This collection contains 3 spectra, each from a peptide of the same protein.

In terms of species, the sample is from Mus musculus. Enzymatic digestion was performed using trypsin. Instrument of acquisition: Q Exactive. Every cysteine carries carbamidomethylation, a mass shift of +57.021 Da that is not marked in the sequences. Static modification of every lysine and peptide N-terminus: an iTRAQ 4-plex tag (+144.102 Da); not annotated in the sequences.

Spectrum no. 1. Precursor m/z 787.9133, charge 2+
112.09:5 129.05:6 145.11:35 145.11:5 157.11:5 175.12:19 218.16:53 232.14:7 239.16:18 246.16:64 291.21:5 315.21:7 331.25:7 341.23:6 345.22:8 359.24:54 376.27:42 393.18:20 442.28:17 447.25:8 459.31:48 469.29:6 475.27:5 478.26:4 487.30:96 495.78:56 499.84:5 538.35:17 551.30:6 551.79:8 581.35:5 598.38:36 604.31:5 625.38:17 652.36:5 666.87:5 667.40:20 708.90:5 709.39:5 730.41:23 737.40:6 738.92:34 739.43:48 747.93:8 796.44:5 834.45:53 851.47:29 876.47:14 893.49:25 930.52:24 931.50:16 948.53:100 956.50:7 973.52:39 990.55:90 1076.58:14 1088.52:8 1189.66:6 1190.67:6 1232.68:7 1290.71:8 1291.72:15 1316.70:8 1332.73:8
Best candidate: TLQPPES[Phospho]PRLGR
P(correct): 99%
Fragment assignments: y1 +R at 175.12 | y2 +G at 232.14 | y3 +L at 345.22 | y5 +PR at 598.38 | y9 at 1088.52 | b1 +T at 246.16 | b2 +L at 359.24 | b3 +Q at 487.30 | y1-H2O at 157.11 | y5-NH3 at 581.35 | y6-H3PO4 at 667.40 | y7-H3PO4 at 796.44 | y8-H3PO4 at 893.49 | y8-H3PO4 2+ at 447.25 | y9-H3PO4 at 990.55 | y9-H3PO4 2+ at 495.78 | b2-H2O at 341.23 | b3-H2O at 469.29 | a1 at 218.16 | a2 at 331.25 | a3 at 459.31 | parent-H3PO4 2+ at 738.92 | imm R-NH3 at 112.09 | whole tag at 145.11 | parent-H3PO4 2+ M+1 at 739.43

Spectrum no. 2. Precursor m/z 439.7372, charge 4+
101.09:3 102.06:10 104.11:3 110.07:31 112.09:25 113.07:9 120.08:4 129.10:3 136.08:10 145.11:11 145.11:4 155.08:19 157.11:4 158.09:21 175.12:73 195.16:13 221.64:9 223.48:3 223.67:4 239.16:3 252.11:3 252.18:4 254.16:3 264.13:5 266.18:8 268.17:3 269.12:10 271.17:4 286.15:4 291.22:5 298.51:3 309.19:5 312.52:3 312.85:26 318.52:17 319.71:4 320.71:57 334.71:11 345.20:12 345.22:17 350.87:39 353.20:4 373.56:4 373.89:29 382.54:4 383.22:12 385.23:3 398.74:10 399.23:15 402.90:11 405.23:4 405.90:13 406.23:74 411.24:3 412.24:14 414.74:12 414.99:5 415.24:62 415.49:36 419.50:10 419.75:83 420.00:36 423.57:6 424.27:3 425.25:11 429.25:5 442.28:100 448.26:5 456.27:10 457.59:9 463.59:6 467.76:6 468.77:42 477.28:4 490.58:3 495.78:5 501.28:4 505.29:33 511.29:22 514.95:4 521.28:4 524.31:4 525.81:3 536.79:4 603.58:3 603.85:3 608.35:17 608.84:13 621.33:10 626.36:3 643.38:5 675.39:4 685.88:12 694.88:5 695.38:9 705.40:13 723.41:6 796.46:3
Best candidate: KGGHERPPS[Phospho]PGLR
P(correct): 99%
Fragment assignments: y1 +R at 175.12 | y3 +GL at 345.22 | y4 +P at 442.28 | y4 2+ at 221.64 | b3 2+ +KGG at 266.18 | b4 2+ +H at 334.71 | b4 3+ at 223.48 | b5 2+ +E at 399.23 | b6 2+ +R at 477.28 | b6 3+ at 318.52 | b7 2+ +P at 525.81 | b7 3+ at 350.87 | b8 3+ +P at 383.22 | y1-H2O at 157.11 | y1-NH3 at 158.09 | y2-NH3 at 271.17 | y4-H2O at 424.27 | y4-NH3 at 425.25 | y5-H3PO4 at 511.29 | y6-H3PO4 at 608.35 | y7-H3PO4 at 705.40 | y7-H3PO4 2+ at 353.20 | y9-H3PO4 2+ at 495.78 | y12-H3PO4 2+ at 621.33 | b6-NH3 2+ at 468.77 | b9-H3PO4 2+ at 608.84 | b11-H3PO4 2+ at 685.88 | parent-H3PO4 4+ at 415.24 | internal PG at 155.08 | internal GGH at 252.11 | internal RP at 254.16 | internal PGL at 268.17 | internal ER at 286.15 | imm E at 102.06 | imm H at 110.07 | imm R-NH3 at 112.09 | whole tag at 145.11 | parent-H3PO4 4+ M+1 at 415.49

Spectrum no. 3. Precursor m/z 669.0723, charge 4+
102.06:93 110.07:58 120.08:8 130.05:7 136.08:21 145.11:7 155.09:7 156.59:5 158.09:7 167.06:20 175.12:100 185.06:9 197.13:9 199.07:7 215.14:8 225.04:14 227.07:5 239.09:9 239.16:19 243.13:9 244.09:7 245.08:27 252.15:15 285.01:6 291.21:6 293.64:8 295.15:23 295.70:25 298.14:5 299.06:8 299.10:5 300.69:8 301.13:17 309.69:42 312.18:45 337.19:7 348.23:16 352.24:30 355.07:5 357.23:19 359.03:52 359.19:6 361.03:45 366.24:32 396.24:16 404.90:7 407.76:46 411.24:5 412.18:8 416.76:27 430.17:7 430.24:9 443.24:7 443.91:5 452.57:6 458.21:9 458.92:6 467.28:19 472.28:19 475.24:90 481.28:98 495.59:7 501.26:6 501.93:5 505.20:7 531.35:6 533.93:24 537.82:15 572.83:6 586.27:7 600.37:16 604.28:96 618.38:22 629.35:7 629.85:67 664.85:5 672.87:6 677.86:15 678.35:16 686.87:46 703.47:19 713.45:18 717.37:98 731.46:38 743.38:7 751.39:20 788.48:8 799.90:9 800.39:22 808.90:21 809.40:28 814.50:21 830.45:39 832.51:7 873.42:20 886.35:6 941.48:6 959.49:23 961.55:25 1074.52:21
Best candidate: KNSITEIS[Phospho]DNEDELLEYHR
P(correct): 99%
Fragment assignments: y1 +R at 175.12 | y2 +H at 312.18 | y2 2+ at 156.59 | y3 +Y at 475.24 | y4 +E at 604.28 | y5 +L at 717.37 | y5 2+ at 359.19 | y6 +L at 830.45 | y7 +E at 959.49 | y8 +D at 1074.52 | b2 +KN at 531.35 | b3 +S at 618.38 | b3 2+ at 309.69 | b4 +I at 731.46 | b4 2+ at 366.24 | b5 +T at 832.51 | b5 2+ at 416.76 | b6 +E at 961.55 | b6 2+ at 481.28 | b7 2+ +I at 537.82 | y1-NH3 at 158.09 | y2-NH3 at 295.15 | y3-NH3 at 458.21 | y4-H2O at 586.27 | y4-H2O 2+ at 293.64 | y7-H2O at 941.48 | b3-H2O at 600.37 | b3-H2O 2+ at 300.69 | b4-H2O at 713.45 | b4-H2O 2+ at 357.23 | b5-H2O at 814.50 | b5-H2O 2+ at 407.76 | b6-H2O 2+ at 472.28 | b9-H3PO4 2+ at 629.85 | b10-H3PO4 2+ at 686.87 | b11-H3PO4 2+ at 751.39 | b12-H3PO4 2+ at 808.90 | b13-H3PO4 2+ at 873.42 | a4 at 703.47 | internal IT-H2O at 197.13 | internal IT at 215.14 | internal ED-H2O at 227.07 | internal EI at 243.13 | internal NE at 244.09 | internal ED at 245.08 | internal YH at 301.13 | internal EYH at 430.17 | imm E at 102.06 | imm H at 110.07 | imm Y at 136.08 | whole tag at 145.11 | b12-H3PO4 2+ M+1 at 809.40

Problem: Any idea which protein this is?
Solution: Pleckstrin homology-like domain family B member 1 (Phldb1, Q6PDH0).

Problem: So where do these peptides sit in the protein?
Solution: KGGHERPPSPGLR (317-329), TLQPPESPRLGR (439-450), KNSITEISDNEDELLEYHR (578-596).

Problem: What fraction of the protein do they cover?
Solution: 44 of 1371 residues, which is 3%.